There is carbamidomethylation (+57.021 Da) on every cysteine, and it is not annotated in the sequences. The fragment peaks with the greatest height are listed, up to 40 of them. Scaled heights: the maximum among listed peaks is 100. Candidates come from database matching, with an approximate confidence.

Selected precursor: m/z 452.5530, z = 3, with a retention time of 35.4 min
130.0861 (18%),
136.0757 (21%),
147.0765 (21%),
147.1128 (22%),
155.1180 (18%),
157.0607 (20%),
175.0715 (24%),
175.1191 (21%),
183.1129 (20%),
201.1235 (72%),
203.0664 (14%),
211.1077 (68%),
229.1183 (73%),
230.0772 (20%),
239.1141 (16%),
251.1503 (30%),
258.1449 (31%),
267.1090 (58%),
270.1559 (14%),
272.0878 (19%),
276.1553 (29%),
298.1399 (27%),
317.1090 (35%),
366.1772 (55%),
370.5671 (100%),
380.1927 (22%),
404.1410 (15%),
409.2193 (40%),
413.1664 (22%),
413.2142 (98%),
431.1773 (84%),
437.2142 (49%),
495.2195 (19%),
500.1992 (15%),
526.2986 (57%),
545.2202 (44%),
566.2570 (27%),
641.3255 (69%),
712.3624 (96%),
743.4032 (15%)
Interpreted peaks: 147.1128 -> y1, 276.1553 -> y2, 413.2142 -> y3, 526.2986 -> y4, 641.3255 -> y5, 712.3624 -> y6, 229.1183 -> b2, 431.1773 -> b4, 545.2202 -> b5, 130.0861 -> y1-NH3, 258.1449 -> y2-H2O, 211.1077 -> b2-H2O, 298.1399 -> b3-H2O, 413.1664 -> b4-H2O, 201.1235 -> a2, 147.0765 -> int. SS-CO, 157.0607 -> int. SS-H2O, 175.0715 -> int. SS, 203.0664 -> int. SD, 230.0772 -> int. DN, 239.1141 -> int. HE-CO, 251.1503 -> int. LH, 267.1090 -> int. HE, 317.1090 -> int. SDN, 366.1772 -> int. DLH, 380.1927 -> int. LHE, 404.1410 -> int. SSDN, 437.2142 -> int. ADLH, 495.2195 -> int. DLHE
Sequences that fit:
1. [Acetyl]-VSSDNVADLHEK: 0.99
Mods: acetylation on the N-terminus
Chemical formula: C56H90N16O23
Calculated mass: 1354.6365 Da
Error: +0.5 ppm
Matched intensity: 80%
Bonds covered: 9 of 11
Protein: Proteasome subunit beta type-5 (PSMB5, P28074)
Residues: 246-257
Taxon: Homo sapiens
Observed mass: 1354.637 Da

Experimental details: Sample origin: Homo sapiens. The peptides come from proteins digested with trypsin. Acquired with HCD fragmentation.